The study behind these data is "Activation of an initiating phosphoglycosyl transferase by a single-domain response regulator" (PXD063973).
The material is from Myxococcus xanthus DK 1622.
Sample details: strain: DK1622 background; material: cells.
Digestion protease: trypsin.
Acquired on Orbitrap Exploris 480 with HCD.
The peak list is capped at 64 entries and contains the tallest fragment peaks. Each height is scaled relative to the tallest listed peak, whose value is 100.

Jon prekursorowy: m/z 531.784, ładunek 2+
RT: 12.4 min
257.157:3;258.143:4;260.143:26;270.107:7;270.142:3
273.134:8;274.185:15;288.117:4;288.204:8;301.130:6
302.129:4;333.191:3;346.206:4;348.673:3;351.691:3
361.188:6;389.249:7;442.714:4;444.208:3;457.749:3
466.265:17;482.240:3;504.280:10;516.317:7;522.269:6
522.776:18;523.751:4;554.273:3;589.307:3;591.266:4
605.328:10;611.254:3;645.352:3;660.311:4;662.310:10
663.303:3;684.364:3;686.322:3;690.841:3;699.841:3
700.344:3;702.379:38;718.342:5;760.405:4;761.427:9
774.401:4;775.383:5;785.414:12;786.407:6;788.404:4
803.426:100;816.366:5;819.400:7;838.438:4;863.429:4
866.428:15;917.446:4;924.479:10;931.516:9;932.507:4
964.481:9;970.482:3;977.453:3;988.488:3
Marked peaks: 274.185: y2 +VR; 516.317: y4 +IE; 645.352: y5 +E; 702.379: y6 +G; 351.691: y6^2; 803.426: y7 +T; 931.516: y8 +K; 466.265: y8^2; 260.143: b2 +MK; 361.188: b3 +T; 257.157: y2-NH3; 684.364: y6-H2O; 785.414: y7-H2O; 786.407: y7-NH3; 457.749: y8-NH3^2; 333.191: a3; 522.776: prec-H2O^2; 270.107: int TGE-H2O; 288.117: int TGE
Shortlist:
1. MKTGEIEVR: very high
Calculated monoisotopic mass: 1061.5539 Da | Bonds covered: 6 of 8 | Source protein: Aspartate--tRNA(Asp/Asn) ligase (aspS, Q1D3C3) | Location: 95-103